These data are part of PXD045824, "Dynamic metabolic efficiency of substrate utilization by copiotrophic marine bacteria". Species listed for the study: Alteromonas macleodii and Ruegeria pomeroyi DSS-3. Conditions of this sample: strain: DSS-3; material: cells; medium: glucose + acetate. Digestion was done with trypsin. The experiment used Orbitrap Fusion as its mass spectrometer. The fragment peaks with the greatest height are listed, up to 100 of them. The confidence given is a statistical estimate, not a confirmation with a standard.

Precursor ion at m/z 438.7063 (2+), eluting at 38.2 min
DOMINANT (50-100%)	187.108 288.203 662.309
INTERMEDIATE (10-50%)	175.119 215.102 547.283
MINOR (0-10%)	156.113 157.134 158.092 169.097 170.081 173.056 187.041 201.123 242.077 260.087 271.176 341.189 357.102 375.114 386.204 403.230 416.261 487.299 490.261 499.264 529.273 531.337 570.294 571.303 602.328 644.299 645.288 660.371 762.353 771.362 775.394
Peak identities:
175.119 → y1
288.203 → y2
403.230 → y3
490.261 → y4
547.283 → y5
662.309 → y6
215.102 → b2
158.092 → y1-NH3
271.176 → y2-NH3
386.204 → y3-NH3
529.273 → y5-H2O
644.299 → y6-H2O
645.288 → y6-NH3
187.108 → a2
173.056 → int(DG)
242.077 → int(DGS-H2O)
260.087 → int(DGS)
375.114 → int(DGSD)
Ranked matches: {"DVDGSDLR": "near certain"}
Theoretical neutral mass: 875.3985 Da; Precursor mass error: -0.5 ppm; Intensity explained: 89%; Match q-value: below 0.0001; Protein's organism: Ruegeria pomeroyi; Residues the ladder does not order: D1-V2